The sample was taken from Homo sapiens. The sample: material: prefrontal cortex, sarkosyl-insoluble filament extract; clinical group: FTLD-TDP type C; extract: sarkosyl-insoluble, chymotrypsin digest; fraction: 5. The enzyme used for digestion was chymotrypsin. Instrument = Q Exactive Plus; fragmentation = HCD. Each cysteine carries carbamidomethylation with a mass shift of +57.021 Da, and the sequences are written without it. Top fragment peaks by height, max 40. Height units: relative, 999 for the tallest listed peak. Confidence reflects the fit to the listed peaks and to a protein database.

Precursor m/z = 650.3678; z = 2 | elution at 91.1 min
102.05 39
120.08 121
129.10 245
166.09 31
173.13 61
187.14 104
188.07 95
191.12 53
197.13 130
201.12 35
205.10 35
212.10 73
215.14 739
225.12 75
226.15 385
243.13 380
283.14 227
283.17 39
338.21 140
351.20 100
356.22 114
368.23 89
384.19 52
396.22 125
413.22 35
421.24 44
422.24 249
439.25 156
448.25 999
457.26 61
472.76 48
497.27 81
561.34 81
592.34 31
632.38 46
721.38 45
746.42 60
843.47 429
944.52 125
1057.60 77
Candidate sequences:
#1 EILTPNAIPKGF | 99%
Molecular formula: C61H98N14O17 | Precursor mass error: -1.8 ppm | Bond coverage: 9 of 11 | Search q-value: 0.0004
Ions assigned: a1+ = 102.05; imm F = 120.08; y1+ = 166.09; y2-H2O+ = 205.10; PN internal = 212.10; a2+ = 215.14; b2-H2O+ = 225.12; PK internal = 226.15; b2+ = 243.13; PNA internal = 283.14; PKG internal = 283.17; b3-H2O+ = 338.21; y3+ = 351.20; b3+ = 356.22; TPNA internal = 384.19; PNAI internal = 396.22; y8++ = 422.24; b4-H2O+ = 439.25; y4+ = 448.25; b4+ = 457.26; y9++ = 472.76; y5+ = 561.34; y6+ = 632.38; b7-H2O+ = 721.38; y7+ = 746.42; y8+ = 843.47; y9+ = 944.52; y10+ = 1057.60